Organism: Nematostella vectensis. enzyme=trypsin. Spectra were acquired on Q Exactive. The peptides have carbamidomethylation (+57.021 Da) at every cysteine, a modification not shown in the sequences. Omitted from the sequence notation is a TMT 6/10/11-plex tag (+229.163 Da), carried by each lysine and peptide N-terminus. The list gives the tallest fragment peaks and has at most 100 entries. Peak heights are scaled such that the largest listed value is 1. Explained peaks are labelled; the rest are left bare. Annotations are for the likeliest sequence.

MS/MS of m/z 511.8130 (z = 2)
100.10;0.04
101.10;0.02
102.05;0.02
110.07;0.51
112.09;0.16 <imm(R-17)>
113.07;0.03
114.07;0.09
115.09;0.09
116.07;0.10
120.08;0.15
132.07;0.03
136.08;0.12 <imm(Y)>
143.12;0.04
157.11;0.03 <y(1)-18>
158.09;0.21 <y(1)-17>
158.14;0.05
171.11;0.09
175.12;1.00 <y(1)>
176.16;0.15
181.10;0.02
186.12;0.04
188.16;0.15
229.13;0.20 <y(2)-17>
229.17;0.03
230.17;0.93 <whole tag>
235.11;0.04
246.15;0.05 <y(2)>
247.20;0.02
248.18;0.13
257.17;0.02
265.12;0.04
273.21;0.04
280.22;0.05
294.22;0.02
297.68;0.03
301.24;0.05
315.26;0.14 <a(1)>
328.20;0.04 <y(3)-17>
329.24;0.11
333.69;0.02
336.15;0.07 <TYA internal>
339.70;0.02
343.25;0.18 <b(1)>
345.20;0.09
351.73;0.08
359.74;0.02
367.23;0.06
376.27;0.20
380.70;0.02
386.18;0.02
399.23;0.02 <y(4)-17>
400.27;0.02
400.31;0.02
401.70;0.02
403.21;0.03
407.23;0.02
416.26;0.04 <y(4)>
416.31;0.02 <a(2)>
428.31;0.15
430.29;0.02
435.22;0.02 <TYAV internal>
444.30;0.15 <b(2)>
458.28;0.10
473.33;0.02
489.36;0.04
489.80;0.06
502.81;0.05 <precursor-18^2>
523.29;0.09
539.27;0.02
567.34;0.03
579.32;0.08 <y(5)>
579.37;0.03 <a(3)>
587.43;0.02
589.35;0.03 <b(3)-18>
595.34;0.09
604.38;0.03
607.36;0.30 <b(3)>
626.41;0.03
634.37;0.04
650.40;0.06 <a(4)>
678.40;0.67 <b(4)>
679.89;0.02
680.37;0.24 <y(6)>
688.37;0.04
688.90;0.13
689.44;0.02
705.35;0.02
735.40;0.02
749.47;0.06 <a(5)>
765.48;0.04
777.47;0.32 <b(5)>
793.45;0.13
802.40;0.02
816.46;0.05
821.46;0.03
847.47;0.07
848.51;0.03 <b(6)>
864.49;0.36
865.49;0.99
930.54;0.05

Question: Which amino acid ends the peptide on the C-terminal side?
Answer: The residue is arginine (R).

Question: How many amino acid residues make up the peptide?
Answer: Length: 7 residues.

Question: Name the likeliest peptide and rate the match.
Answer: {"LTYAVAR": "99%"}

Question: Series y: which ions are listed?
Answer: y1, y2, y4, y5 and y6.

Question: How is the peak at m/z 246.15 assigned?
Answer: m/z 246.15 is y(2): the last 2 residues (AR), charge 1+.

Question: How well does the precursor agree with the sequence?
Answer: The m/z calculates to 511.8134, so the error is -0.9 ppm.